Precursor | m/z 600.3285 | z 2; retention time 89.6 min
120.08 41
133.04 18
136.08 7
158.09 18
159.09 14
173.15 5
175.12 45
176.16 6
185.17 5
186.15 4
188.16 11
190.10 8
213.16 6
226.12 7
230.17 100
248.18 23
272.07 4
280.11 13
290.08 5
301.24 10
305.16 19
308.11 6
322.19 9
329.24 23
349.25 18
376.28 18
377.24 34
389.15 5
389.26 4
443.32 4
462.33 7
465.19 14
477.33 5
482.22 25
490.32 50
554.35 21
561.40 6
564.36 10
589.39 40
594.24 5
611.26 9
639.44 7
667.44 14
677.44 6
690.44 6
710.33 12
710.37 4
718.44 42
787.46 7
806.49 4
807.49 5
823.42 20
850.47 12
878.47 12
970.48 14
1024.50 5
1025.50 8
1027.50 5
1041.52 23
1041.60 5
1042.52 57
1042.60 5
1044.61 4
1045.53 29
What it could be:
1) [TMT6plex]-FLVEC[Carbamidomethyl]FR [99%]
Mods: a TMT 6/10/11-plex tag on the N-terminus and carbamidomethylation on C5
Molecular formula: C53[13C]4H87N12[15N]O13S
Mass error: +4.4 ppm
Explained intensity: 61%
Protein's organism: Mus musculus
Ion assignments: immonium F 120.08, immonium C(cam) 133.04, y1-NH3 158.09, y1 175.12, internal-LV-CO 185.17, internal-LV 213.16, cleaved tag 230.17, internal-EC[Carbamidomethyl]-H2O 272.07, internal-C[Carbamidomethyl]F-CO 280.11, internal-EC[Carbamidomethyl] 290.08, y2-NH3 305.16, internal-C[Carbamidomethyl]F 308.11, y2 322.19, a1 349.25, b1 377.24, internal-VEC[Carbamidomethyl] 389.15, a2 462.33, y3-NH3 465.19, y3 482.22, b2 490.32, a3 561.40, b3 589.39, y4-NH3 594.24, y4 611.26, a4 690.44, y5 710.33, b4 718.44, y6 823.42, a5 850.47, b5 878.47

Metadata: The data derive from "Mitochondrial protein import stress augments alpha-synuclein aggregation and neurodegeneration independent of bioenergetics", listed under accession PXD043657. Sample: Mus musculus. Conditions of this sample: material: spinal cord, Triton X-100 insoluble fraction; extract: 0.5% Triton X-100 insoluble fraction. The digesting enzyme was trypsin. Instrument = Orbitrap Fusion Lumos.